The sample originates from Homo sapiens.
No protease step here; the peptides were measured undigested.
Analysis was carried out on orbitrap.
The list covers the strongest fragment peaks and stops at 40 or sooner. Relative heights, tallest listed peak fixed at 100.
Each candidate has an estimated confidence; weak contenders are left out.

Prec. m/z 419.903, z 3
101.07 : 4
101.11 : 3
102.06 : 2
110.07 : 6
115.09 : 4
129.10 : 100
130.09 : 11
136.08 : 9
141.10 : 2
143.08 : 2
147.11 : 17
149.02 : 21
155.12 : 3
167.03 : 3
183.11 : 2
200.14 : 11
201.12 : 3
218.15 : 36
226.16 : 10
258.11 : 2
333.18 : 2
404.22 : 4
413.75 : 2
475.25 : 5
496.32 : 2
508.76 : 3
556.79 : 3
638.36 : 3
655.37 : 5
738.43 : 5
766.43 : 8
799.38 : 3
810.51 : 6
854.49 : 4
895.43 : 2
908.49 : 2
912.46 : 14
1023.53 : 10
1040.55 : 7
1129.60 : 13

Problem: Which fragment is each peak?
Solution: 129.10 (y1-18), 218.15 (y2), 147.11 (y1), 1129.60 (y10), 130.09 (y1-17), 200.14 (y2-18), 1023.53 (b9-17), 1040.55 (b9), 475.25 (y5), 101.07 (immonium Q), 854.49 (b7), 404.22 (y4), 101.11 (a1), 638.36 (b5-17), 556.79 (y10-17^2), 201.12 (y2-17), 508.76 (y9^2), 258.11 (int. AAD), 333.18 (y3), 102.06 (immonium E), 908.49 (b8-17)

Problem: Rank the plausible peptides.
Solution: KLREQQAADAK
Confidence in the match: 0.99